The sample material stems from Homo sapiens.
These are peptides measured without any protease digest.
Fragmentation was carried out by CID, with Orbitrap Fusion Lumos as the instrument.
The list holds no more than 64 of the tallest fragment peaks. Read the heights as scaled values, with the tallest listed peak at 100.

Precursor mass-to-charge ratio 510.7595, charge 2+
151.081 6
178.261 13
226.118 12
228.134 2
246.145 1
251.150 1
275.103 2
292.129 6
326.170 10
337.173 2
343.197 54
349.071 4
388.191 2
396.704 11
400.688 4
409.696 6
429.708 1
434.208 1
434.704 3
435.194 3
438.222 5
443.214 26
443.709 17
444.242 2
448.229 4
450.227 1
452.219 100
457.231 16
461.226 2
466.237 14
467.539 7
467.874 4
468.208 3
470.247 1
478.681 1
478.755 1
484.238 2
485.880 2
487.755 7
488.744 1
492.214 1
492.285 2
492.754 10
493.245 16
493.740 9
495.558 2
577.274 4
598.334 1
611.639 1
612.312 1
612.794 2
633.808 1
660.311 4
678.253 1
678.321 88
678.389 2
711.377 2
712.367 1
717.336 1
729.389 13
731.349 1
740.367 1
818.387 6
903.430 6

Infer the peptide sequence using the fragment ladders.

The neutral mass of the precursor (m/z 510.7595, 2+) is 1019.504 Da.

Reading the y ions from the C-terminus, with water plus a proton (19.018) as the start:
y2 246.145: +227.127 = tentatively A + R, or L/I + N, or Q + V, order unknown
y3 343.197: +97.052 = P
y4 444.242: +101.045 = T
y6 729.389: +285.147 = tentatively E + R, or V + W, order unknown
The last y ion falls 291.12 short of MH+, which corresponds to tentatively Q + Y, order unknown

Here is the b series, read from the N-terminus and starting from a proton (1.007):
b2 292.129: +291.122 = tentatively Q + Y, order unknown
b3 448.229: +156.100 = R
b4 577.274: +129.045 = E
b5 678.321: +101.047 = T
b7 903.430: +225.109 = tentatively P + Q, order unknown
Last b -> MH+ - H2O (whole peptide): 99.07 = V

b 903.430 plus y 246.145 differs from the neutral mass plus two protons by 128.06 = Q

Together the steps give [291.122 Da]RETPQV, with each open stretch written as its mass.

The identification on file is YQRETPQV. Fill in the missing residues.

The gap of 291.122 is YQ, calculated 291.122.
Its calculated mass is 1019.504 Da, and the precursor gives 1019.504.

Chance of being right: 0.99
Annotated peaks: 226.118 is int(PQ), 228.134 is y2-H2O, 246.145 is y2, 275.103 is b2-NH3, 292.129 is b2, 326.170 is y3-NH3, 343.197 is y3, 388.191 is b6++, 443.214 is b7-H2O++, 443.709 is b7-NH3++, 444.242 is y4, 448.229 is b3, 452.219 is b7++, 577.274 is b4, 660.311 is b5-H2O, 678.321 is b5, 711.377 is y6-H2O, 712.367 is y6-NH3, 729.389 is y6, 903.430 is b7